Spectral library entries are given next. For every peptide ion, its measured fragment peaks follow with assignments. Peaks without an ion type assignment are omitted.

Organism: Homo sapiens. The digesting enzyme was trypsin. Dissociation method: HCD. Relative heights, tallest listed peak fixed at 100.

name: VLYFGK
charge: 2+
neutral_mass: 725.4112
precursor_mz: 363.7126
MZ: [120.0810, 129.1022, 130.0864, 136.0755, 147.1125, 185.1646, 186.1233, 187.1070, 204.1340, 213.1596, 249.1591, 277.1542, 283.1427, 311.1375, 351.2019, 368.1586, 514.2658, 627.3492]
y: [16, 32, 12, 35, 16, 84, 16, 3, 100, 21, 7, 15, 33, 6, 81, 5, 92, 32]
ann: ["imm F", "y1-H2O", "y1-NH3", "imm Y", "y1", "a2", "y2-H2O", "y2-NH3", "y2", "b2", "int(LY-CO)", "int(LY)", "int(YF-CO)", "int(YF)", "y3", "int(YFG)", "y4", "y5"]
ID confidence: 99%